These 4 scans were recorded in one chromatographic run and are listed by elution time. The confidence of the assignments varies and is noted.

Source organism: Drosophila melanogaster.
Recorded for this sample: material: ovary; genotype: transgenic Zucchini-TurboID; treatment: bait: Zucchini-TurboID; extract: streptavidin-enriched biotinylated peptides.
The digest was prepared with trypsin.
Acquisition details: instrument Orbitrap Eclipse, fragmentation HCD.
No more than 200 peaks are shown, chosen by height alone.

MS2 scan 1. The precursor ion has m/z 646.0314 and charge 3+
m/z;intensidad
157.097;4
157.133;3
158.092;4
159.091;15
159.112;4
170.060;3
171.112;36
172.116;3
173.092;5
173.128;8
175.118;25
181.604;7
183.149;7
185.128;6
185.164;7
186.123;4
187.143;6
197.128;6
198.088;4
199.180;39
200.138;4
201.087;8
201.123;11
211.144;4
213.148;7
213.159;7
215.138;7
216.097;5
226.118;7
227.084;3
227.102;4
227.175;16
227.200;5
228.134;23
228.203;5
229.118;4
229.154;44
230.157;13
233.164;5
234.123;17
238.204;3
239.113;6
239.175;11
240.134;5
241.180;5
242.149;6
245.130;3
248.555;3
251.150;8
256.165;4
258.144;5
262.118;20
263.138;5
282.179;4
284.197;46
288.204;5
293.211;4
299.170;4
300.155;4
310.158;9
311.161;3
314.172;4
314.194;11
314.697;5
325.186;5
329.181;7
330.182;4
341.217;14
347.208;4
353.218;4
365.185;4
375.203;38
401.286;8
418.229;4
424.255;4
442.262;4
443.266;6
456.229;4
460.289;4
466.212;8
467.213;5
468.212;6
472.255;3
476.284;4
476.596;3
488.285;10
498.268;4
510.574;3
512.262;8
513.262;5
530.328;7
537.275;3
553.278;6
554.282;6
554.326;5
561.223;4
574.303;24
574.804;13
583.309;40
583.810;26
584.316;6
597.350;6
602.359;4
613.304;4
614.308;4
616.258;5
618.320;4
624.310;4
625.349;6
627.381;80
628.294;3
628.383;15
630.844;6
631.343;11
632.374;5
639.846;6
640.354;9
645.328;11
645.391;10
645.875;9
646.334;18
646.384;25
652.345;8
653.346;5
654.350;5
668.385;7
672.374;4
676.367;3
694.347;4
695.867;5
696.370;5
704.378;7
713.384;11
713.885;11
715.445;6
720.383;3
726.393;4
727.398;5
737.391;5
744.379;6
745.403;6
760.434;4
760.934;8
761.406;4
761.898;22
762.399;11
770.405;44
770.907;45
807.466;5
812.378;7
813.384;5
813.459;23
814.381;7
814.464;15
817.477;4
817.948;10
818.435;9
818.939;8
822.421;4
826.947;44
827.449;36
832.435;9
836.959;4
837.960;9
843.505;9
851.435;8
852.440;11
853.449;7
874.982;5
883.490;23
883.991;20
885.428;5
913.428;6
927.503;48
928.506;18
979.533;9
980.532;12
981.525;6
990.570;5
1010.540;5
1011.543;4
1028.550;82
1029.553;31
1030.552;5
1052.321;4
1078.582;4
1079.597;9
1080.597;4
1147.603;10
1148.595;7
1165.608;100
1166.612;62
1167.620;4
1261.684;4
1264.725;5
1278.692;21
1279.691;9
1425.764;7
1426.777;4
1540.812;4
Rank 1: GLLINFIHTNWPELLR
Match confidence: 99%
Protein match: DNA topoisomerase 2 (Top2, P15348)
Location: 531-546
Measured neutral mass: 1935.072 Da
Explained peaks: 158.092 y1-NH3, 159.091 Imm-W, 171.112 b2, 172.116 b2 isotope, 175.118 y1, 198.088 internal TN-H2O, 199.180 internal LL-CO, 200.138 internal IN-CO, 216.097 internal TN, 227.102 internal PE, 227.175 internal LL, 228.134 internal IN, 234.123 internal NF-CO, 239.113 internal HT, 251.150 internal IH, 262.118 internal NF, 284.197 b3, 288.204 y2, 314.194 y5++, 314.697 y5++ isotope, 341.217 internal LIN, 375.203 internal INF, 401.286 y3, 488.285 internal LINF, 512.262 internal NFIH, 513.262 internal NFIH isotope, 530.328 y4, 574.303 y9-H2O++, 574.804 y9-H2O++ isotope, 583.309 y9++, 583.810 y9++ isotope, 584.316 y9++ 2nd isotope, 627.381 y5, 628.383 y5 isotope, 630.844 y10-H2O++, 631.343 y10-NH3++, 639.846 y10++, 640.354 precursor-NH3+++, 704.378 y11-H2O++, 713.384 y11++, 713.885 y11++ isotope, 761.406 y12-H2O++, 761.898 y12-NH3++, 762.399 y12-NH3++ isotope, 770.405 y12++, 770.907 y12++ isotope, 813.459 y6, 814.464 y6 isotope, 817.948 y13-H2O++, 818.435 y13-NH3++, 818.939 y13-NH3++ isotope, 826.947 y13++, 827.449 y13++ isotope, 874.982 y14-NH3++, 883.490 y14++, 883.991 y14++ isotope, 927.503 y7, 928.506 y7 isotope, 1010.540 y8-H2O, 1011.543 y8-H2O isotope, 1028.550 y8, 1029.553 y8 isotope, 1030.552 y8 2nd isotope, 1147.603 y9-H2O, 1165.608 y9, 1166.612 y9 isotope, 1167.620 y9 2nd isotope, 1278.692 y10, 1279.691 y10 isotope, 1425.764 y11, 1426.777 y11 isotope

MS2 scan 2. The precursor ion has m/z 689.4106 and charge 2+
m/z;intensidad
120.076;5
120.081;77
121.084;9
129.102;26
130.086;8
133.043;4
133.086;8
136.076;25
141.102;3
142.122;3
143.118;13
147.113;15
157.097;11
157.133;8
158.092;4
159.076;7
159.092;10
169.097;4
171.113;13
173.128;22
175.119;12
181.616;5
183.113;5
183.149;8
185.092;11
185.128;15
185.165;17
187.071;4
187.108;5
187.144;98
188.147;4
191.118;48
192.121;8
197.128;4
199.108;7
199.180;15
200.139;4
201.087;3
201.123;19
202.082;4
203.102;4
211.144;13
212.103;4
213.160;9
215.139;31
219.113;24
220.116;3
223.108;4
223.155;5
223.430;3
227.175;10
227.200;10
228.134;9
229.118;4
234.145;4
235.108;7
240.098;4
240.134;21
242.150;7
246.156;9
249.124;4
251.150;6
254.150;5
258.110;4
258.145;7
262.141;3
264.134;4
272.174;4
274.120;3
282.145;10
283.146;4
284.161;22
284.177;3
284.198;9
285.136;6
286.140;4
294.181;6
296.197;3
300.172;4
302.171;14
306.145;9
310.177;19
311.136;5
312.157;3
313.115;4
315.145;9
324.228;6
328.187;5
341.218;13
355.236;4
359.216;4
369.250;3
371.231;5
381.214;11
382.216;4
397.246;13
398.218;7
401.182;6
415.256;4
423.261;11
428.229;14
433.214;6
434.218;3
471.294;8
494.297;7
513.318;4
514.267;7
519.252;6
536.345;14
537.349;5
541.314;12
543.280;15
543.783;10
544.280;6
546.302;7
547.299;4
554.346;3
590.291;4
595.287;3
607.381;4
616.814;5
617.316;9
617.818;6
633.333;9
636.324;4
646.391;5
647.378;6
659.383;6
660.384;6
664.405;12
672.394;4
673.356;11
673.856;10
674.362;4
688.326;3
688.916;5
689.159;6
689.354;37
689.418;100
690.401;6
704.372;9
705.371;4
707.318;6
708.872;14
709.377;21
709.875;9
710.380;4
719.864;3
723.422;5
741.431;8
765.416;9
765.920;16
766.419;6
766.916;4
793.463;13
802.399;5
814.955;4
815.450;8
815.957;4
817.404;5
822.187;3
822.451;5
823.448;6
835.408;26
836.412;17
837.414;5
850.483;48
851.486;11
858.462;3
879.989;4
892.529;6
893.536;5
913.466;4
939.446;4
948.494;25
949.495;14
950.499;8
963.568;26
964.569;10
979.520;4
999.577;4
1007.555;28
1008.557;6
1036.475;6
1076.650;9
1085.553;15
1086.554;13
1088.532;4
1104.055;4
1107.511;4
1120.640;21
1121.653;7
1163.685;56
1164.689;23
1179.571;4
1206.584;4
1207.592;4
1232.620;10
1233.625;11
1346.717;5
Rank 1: TLSLLWQLIYK
Match confidence: 99%
Protein match: Protein abnormal spindle (asp, Q9VC45)
Location: 956-966
Measured neutral mass: 1376.807 Da
Explained peaks: 129.102 y1-H2O, 130.086 y1-NH3, 136.076 Imm-Y, 147.113 y1, 159.092 Imm-W, 187.144 a2, 188.147 a2 isotope, 197.128 b2-H2O, 215.139 b2, 284.161 b3-H2O, 302.171 b3, 310.177 y2, 355.236 internal QLI, 397.246 b4-H2O, 415.256 b4, 423.261 y3, 428.229 internal LWQ, 536.345 y4, 537.349 y4 isotope, 541.314 internal LLWQ, 647.378 y5-NH3, 664.405 y5, 850.483 y6, 851.486 y6 isotope, 963.568 y7, 964.569 y7 isotope, 1076.650 y8, 1163.685 y9, 1164.689 y9 isotope
Probable co-eluting peptide: ASVIDVWILSFK, 2+, precursor 689.39. Ions: 159.076 b2, 258.145 b3, 294.181 y2, 371.231 b4, 381.214 y3, 494.297 y4, 607.381 y5, 793.463 y6, 892.529 y7, 1007.555 y8, 1120.640 y9

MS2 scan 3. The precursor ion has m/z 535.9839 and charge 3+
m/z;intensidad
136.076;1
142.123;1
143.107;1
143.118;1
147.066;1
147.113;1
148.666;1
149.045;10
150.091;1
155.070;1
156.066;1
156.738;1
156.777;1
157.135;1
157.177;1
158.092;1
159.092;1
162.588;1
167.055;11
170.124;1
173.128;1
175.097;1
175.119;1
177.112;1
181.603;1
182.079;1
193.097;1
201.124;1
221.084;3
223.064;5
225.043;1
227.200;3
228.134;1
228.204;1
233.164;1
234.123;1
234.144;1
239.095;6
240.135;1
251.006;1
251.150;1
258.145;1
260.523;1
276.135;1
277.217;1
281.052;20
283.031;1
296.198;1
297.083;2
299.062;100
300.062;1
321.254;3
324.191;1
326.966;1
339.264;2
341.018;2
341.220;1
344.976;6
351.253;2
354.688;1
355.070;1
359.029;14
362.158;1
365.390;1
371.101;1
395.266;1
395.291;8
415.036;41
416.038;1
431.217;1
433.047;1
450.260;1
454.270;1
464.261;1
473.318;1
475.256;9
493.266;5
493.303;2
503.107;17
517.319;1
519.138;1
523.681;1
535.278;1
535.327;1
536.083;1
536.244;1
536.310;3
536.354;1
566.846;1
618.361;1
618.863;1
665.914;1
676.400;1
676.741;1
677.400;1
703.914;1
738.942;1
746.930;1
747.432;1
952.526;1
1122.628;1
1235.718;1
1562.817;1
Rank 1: LSGILGIFQKMIASK
Match confidence: 60%
Measured neutral mass: 1604.930 Da
Explained peaks: 147.113 y1, 173.128 a2, 201.124 b2, 234.144 y2, 240.135 b3-H2O, 258.145 b3, 618.361 y11++, 618.863 y11++ isotope, 746.930 y14++, 952.526 y8, 1122.628 y10, 1235.718 y11

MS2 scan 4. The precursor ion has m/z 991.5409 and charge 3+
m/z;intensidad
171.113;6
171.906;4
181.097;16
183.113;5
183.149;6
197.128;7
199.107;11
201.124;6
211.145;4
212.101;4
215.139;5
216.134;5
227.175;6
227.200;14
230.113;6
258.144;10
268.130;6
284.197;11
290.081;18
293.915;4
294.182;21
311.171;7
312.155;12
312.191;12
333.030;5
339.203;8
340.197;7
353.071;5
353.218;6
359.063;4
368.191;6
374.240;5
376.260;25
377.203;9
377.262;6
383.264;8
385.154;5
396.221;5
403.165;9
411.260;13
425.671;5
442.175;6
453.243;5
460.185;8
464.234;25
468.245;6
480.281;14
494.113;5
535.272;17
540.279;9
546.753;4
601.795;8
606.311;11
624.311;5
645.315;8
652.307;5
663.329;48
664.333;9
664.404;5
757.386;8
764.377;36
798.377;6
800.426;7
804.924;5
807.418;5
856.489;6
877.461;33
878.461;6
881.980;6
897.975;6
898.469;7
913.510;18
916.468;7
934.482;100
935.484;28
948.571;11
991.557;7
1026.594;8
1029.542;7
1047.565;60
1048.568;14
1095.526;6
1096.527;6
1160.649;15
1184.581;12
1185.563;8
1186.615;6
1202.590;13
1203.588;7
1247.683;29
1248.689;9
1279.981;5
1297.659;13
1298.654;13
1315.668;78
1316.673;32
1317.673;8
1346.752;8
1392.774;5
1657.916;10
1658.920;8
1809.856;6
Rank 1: EC[+57.0215]LGPLQEKFIPTIVSILGLTGAASTEK
Match confidence: 99%
Protein match: Importin-9 (Ipo9, Q9VGP4)
Location: 631-658
Measured neutral mass: 2971.601 Da
Explained peaks: 171.113 internal LG, 181.097 internal PT-H2O, 183.113 internal SI-H2O, 183.149 internal PL-CO, 197.128 internal TI-H2O, 199.107 internal PT, 201.124 internal SI, 211.145 internal PL, 212.101 internal TGA-H2O, 215.139 internal TI, 227.175 internal IL, 230.113 internal TGA, 258.144 y2-H2O, 284.197 internal ILG, 290.081 b2, 294.182 internal IPT-H2O, 312.191 internal IPT, 339.203 internal PLQ, 377.203 y3, 385.154 b3-H2O, 396.221 internal GPLQ, 403.165 b3, 411.260 internal PTIV, 442.175 b4-H2O, 460.185 b4, 464.234 y4, 468.245 internal PLQE, 535.272 y5, 601.795 b10++, 606.311 y6, 645.315 y7-H2O, 652.307 b6-H2O, 663.329 y7, 664.333 y7 isotope, 757.386 b13++, 764.377 y8, 798.377 b7, 804.924 b14-H2O++, 877.461 y9, 878.461 y9 isotope, 897.975 b16-H2O++, 898.469 b16-NH3++, 916.468 y10-H2O, 934.482 y10, 935.484 y10 isotope, 1047.565 y11, 1048.568 y11 isotope, 1160.649 y12, 1184.581 b10-H2O, 1185.563 b10-NH3, 1202.590 b10, 1203.588 b10 isotope, 1247.683 y13, 1248.689 y13 isotope, 1297.659 b11-H2O, 1298.654 b11-H2O isotope, 1315.668 b11, 1316.673 b11 isotope, 1317.673 b11 2nd isotope, 1346.752 y14